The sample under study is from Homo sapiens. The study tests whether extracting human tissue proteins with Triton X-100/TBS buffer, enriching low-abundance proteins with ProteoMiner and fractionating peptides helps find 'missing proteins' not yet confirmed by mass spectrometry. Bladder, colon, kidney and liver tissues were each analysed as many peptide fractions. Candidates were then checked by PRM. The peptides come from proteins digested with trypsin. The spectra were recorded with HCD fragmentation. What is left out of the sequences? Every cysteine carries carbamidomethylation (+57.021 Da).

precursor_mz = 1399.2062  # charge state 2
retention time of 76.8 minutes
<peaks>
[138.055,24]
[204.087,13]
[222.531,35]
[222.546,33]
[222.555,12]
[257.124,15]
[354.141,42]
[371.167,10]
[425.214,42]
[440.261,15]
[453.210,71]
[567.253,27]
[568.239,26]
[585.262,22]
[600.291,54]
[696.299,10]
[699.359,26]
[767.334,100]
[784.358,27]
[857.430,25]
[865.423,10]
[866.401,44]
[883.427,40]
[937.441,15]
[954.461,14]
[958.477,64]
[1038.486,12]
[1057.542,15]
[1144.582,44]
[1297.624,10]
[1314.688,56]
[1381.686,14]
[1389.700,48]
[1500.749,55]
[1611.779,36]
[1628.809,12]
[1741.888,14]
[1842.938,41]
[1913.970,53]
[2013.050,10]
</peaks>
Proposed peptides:
  QQNVDQAVATLQGEGLSVTGTVCHVGK picked at isotope +1, probability 0.90
PTMs: only the fixed ones; Elemental formula: C116H194N36O42S; Calculated mass: 2795.3872 Da; Share of listed intensity explained: 85%; Bond coverage: 17 of 26; Stretches of unproven order: V4-D5, Q6-A7, G13-E14, G15-L16, G20-T21, H24-K27
Peak identities:
<peaks>
[138.055,24] = unassigned
[204.087,13] = unassigned
[222.531,35] = unassigned
[222.546,33] = unassigned
[222.555,12] = unassigned
[257.124,15] = b2
[354.141,42] = b3-NH3
[371.167,10] = b3
[425.214,42] = unassigned
[440.261,15] = y4
[453.210,71] = b4-NH3
[567.253,27] = b5-H2O
[568.239,26] = b5-NH3
[585.262,22] = b5
[600.291,54] = y5
[696.299,10] = b6-NH3
[699.359,26] = y6
[767.334,100] = b7-NH3
[784.358,27] = b7
[857.430,25] = y8
[865.423,10] = b8-H2O
[866.401,44] = b8-NH3
[883.427,40] = b8
[937.441,15] = b9-NH3
[954.461,14] = b9
[958.477,64] = y9
[1038.486,12] = b10-NH3
[1057.542,15] = y10
[1144.582,44] = y11
[1297.624,10] = unassigned
[1314.688,56] = y13
[1381.686,14] = unassigned
[1389.700,48] = precursor-H2O^2
[1500.749,55] = y15
[1611.779,36] = y16-NH3
[1628.809,12] = y16
[1741.888,14] = y17
[1842.938,41] = y18
[1913.970,53] = y19
[2013.050,10] = y20
</peaks>